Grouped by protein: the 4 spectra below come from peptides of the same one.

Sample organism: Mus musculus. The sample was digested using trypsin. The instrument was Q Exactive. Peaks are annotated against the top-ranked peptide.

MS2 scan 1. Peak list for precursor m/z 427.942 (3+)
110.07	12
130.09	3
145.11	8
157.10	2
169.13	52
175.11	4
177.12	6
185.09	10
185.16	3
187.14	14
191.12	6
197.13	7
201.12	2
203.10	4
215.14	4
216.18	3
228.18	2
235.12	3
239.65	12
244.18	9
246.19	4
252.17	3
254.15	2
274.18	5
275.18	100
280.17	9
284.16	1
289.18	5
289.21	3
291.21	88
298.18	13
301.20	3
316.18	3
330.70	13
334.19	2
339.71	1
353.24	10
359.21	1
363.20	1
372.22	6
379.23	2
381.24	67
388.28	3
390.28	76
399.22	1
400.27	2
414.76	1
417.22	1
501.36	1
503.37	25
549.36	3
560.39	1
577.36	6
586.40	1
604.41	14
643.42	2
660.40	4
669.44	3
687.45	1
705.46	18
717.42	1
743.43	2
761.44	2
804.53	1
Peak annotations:
* 291.21 = y1 +K(itraq4)
* 390.28 = y2 +V
* 503.37 = y3 +L
* 604.41 = y4 +T
* 705.46 = y5 +T
* 804.53 = y6 +V
* 301.20 = y7^3 +P
* 244.18 = b1 +(itraq4)-V
* 381.24 = b2 +H
* 191.12 = b2^2
* 239.65 = b3^2 +P
* 577.36 = b4 +V
* 289.18 = b4^2
* 339.71 = b5^2 +T
* 586.40 = y4-H2O
* 687.45 = y5-H2O
* 660.40 = b5-H2O
* 330.70 = b5-H2O^2
* 761.44 = b6-H2O
* 216.18 = a1
* 549.36 = a4
* 169.13 = internal PV-CO
* 175.11 = internal TT-CO
* 185.09 = internal TT-H2O
* 187.14 = internal TL-CO
* 197.13 = internal PV
* 201.12 = internal VT
* 203.10 = internal TT
* 215.14 = internal TL
* 235.12 = internal HP
* 280.17 = internal PVT-H2O
* 298.18 = internal PVT
* 334.19 = internal HPV
* 110.07 = imm(H)
* 145.11 = cleaved tag
Leading candidate: (itraq4)-VHPVTTLVK(itraq4)
Conf.: 0.99

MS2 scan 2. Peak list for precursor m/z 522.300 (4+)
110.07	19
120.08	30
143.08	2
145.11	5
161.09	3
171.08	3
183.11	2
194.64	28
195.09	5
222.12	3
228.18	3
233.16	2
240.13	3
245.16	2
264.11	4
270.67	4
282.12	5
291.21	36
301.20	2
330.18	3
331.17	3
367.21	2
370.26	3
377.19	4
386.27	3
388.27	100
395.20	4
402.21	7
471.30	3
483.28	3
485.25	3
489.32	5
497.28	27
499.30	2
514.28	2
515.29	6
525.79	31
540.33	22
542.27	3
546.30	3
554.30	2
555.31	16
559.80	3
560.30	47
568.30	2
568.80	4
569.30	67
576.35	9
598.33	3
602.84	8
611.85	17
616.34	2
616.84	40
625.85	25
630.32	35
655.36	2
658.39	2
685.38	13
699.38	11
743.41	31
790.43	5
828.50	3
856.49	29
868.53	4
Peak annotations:
* 291.21 = y1 +K(itraq4)
* 388.27 = y2 +P
* 194.64 = y2^2
* 489.32 = y3 +T
* 245.16 = y3^2
* 576.35 = y4 +S
* 331.17 = b2 +(itraq4)-GE
* 402.21 = b3 +A
* 515.29 = b4 +L
* 630.32 = b5 +D
* 743.41 = b6 +L
* 856.49 = b7 +L
* 497.28 = b8^2 +H
* 525.79 = b9^2 +G
* 569.30 = b10^2 +S
* 625.85 = b11^2 +L
* 699.38 = b12^2 +F
* 370.26 = y2-H2O
* 471.30 = y3-H2O
* 560.30 = b10-H2O^2
* 616.84 = b11-H2O^2
* 790.43 = b14-H2O^2
* 828.50 = a7
* 195.09 = internal HG
* 264.11 = internal HGS-H2O
* 282.12 = internal HGS
* 395.20 = internal LHGS
* 110.07 = imm(H)
* 120.08 = imm(F)
* 145.11 = cleaved tag
Leading candidate: (itraq4)-GEALDLLHGSLFLSTPK(itraq4)
Conf.: 0.99

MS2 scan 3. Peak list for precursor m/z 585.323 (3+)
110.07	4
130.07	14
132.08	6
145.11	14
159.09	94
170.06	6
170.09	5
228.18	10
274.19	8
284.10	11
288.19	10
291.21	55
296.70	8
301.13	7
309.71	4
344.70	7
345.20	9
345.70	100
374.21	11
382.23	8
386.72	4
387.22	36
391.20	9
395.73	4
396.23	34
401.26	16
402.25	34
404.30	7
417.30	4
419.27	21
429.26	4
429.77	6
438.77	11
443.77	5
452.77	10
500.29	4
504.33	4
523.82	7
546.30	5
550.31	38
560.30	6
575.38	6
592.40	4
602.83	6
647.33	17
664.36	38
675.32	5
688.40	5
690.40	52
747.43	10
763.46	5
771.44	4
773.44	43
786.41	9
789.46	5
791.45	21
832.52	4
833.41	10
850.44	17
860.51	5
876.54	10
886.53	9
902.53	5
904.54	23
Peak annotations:
* 291.21 = y1 +K(itraq4)
* 419.27 = y2 +Q
* 550.31 = y3 +M
* 664.36 = y4 +N
* 850.44 = y5 +W
* 417.30 = b1 +(itraq4)-K(itraq4)
* 575.38 = b3 +SA
* 288.19 = b3^2
* 690.40 = b4 +D
* 345.70 = b4^2
* 791.45 = b5 +T
* 396.23 = b5^2
* 904.54 = b6 +L
* 452.77 = b6^2
* 602.83 = b8^2 +WN
* 401.26 = y2-H2O
* 402.25 = y2-NH3
* 647.33 = y4-NH3
* 833.41 = y5-NH3
* 773.44 = b5-H2O
* 387.22 = b5-H2O^2
* 886.53 = b6-H2O
* 443.77 = b6-H2O^2
* 763.46 = a5
* 876.54 = a6
* 301.13 = internal WN
* 159.09 = imm(W)
* 145.11 = cleaved tag
Leading candidate: (itraq4)-K(itraq4)SADTLWNMQK(itraq4)
Conf.: 0.99

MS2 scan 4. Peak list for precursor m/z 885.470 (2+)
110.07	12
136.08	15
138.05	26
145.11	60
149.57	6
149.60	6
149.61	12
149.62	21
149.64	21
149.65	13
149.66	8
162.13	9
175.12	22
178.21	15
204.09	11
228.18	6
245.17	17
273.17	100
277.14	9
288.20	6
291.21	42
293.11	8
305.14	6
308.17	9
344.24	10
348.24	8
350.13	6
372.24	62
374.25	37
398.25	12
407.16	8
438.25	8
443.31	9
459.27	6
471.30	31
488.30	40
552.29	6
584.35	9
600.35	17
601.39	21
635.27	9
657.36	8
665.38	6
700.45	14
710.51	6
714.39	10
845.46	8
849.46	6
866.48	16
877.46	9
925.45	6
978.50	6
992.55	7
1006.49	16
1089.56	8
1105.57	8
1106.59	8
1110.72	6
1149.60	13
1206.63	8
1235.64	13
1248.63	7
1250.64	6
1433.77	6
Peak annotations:
* 291.21 = y1 +K(itraq4)
* 438.25 = y2 +M(ox)
* 552.29 = y3 +N
* 665.38 = y4 +L
* 273.17 = b1 +(itraq4)-Q
* 372.24 = b2 +V
* 471.30 = b3 +V
* 600.35 = b4 +E
* 657.36 = b5 +G
* 714.39 = b6 +G
* 877.46 = b7 +Y
* 1006.49 = b8 +E
* 1105.57 = b9 +V
* 374.25 = y2-CH4SO
* 488.30 = y3-CH4SO
* 700.45 = y5-CH4SO
* 992.55 = y7-CH4SO
* 1106.59 = y9-CH4SO
* 1235.64 = y10-CH4SO
* 1433.77 = y12-CH4SO
* 245.17 = a1
* 344.24 = a2
* 443.31 = a3
* 849.46 = a7
* 978.50 = a8
* 350.13 = internal GYE
* 407.16 = internal EGGY
* 136.08 = imm(Y)
* 145.11 = cleaved tag
Leading candidate: (itraq4)-QVVEGGYEVLNM(ox)K(itraq4)
Conf.: 0.99

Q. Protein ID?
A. L-lactate dehydrogenase C chain (Ldhc, P00342).

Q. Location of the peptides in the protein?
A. GEALDLLHGSLFLSTPK (60-76), QVVEGGYEVLNMK (233-245), VHPVTTLVK (270-278), KSADTLWNMQK (318-328).

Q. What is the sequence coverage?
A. 15% (50 of 332 residues).